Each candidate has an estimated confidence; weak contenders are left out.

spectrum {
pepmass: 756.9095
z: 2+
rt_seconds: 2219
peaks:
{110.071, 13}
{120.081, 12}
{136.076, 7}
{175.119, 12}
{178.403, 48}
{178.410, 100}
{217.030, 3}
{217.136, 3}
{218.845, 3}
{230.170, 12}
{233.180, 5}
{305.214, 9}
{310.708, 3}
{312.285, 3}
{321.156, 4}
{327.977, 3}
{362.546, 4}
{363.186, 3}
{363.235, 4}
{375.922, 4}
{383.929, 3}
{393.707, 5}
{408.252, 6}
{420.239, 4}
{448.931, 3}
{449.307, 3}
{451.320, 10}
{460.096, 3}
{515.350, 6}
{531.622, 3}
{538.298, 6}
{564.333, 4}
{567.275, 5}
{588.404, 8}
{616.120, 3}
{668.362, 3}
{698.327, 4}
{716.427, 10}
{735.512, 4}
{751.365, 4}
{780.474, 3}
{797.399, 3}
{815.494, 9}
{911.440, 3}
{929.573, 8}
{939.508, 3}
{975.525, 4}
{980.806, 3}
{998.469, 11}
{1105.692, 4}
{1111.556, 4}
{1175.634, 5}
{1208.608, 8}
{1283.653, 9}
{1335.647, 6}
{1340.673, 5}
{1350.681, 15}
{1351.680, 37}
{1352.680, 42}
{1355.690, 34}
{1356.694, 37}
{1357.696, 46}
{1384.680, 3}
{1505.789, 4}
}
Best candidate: [TMTpro]-PLSNVC[Carbamidomethyl]SLYR [probable]
Monoisotopic mass: 1511.8091 Da; Protein's organism: Homo sapiens
Peak annotations:
m/z 136.08: imm. Y
m/z 175.12: y1
m/z 305.21: whole tag
m/z 321.16: y2-NH3
m/z 515.35: b2
m/z 538.30: y4
m/z 698.33: y5
m/z 716.43: b4
m/z 797.40: y6
m/z 815.49: b5
m/z 911.44: y7
m/z 975.53: b6
m/z 998.47: y8
m/z 1111.56: y9
m/z 1175.63: b8

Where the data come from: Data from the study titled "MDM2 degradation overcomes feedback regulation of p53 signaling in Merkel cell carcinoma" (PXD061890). In terms of species, the sample is from Homo sapiens. For digestion, trypsin was used. MS instrument: Orbitrap Fusion Lumos | fragmentation: HCD.